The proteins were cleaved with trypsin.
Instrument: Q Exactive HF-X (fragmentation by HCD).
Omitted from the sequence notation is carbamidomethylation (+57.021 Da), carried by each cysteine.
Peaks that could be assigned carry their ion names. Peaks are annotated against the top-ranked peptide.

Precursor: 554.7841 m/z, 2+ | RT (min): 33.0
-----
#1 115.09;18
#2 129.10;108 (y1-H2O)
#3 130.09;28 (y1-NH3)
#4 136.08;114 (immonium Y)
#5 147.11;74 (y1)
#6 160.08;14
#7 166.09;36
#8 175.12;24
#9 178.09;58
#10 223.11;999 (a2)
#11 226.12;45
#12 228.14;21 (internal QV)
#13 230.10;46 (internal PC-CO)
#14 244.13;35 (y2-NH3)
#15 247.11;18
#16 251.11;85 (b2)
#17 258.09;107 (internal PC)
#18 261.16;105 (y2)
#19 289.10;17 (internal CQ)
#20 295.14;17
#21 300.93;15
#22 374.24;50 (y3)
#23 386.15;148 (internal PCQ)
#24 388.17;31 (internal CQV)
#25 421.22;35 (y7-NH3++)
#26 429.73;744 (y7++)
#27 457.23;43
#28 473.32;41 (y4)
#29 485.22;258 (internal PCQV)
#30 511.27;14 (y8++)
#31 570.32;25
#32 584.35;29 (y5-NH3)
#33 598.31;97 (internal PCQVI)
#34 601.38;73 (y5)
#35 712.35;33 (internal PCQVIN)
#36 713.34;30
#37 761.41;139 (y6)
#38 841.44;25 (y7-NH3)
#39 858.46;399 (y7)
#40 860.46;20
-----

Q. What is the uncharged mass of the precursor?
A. 1107.554 Da, i.e. (m/z − 1.00728) × 2.

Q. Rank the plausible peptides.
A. SYPCQVINK 99%

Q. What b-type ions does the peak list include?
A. b2.

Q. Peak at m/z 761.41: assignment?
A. m/z 761.41 is due to y6, that is, the last 6 residues (CQVINK), charge 1+.

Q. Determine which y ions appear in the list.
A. y1, y2, y3, y4, y5, y6, y7 and y8.